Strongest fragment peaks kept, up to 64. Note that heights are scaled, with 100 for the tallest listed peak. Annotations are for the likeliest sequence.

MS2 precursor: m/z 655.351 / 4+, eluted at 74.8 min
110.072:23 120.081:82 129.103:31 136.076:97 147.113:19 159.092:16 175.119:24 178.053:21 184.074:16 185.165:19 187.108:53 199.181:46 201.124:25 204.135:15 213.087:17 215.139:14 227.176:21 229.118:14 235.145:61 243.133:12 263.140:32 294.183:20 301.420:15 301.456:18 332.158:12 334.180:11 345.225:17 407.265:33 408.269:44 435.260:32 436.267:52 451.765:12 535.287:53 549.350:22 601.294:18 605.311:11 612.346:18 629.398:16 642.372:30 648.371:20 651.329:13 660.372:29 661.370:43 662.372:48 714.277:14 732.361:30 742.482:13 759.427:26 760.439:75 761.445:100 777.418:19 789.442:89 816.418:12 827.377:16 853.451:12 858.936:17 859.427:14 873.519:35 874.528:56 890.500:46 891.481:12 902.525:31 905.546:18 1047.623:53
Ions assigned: y1 +K 147.113, y2 +G 204.135, y5 +PYA 535.287, y6 +L 648.371, y7 +E 777.418, y8 +L 890.500, y15²⁺ 858.936, b6 642.372, b7 +F 789.442, b8 +I 902.525, b8²⁺ 451.765, y1-H2O 129.103, y2-NH3 187.108, a7 761.445, a8 874.528, internal PYA 332.158, immonium F 120.081, immonium Y 136.076
Assignment: GRFPLAFIPDVNC[Carbamidomethyl]QILELPYAGK (prob. 90%)
Modified residues: carbamidomethylation on C13; Elemental formula: C122H188N30O32S; Monoisotopic mass: 2617.3727 Da; Intensity explained: 41%; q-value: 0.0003; Protein: Serpin B6 (serpinb1l3, Q7T309); Location: 203-225; Taxon: Danio rerio; Observed mass: 2617.375 Da; Residues the ladder does not order: G1-A6, P9-I15, P19-A21
Probably mixed in: YVAAYLLAALGGK [z=2] - b2 263.140, y7 629.398, y8 742.482, y9 905.546, y11 1047.623

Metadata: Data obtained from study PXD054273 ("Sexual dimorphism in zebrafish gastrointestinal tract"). Organism(s): Danio rerio. The sample: material: gastrointestinal tract. The proteins underwent trypsin digestion. Instrument used: Q Exactive HF. Fragmentation used: HCD.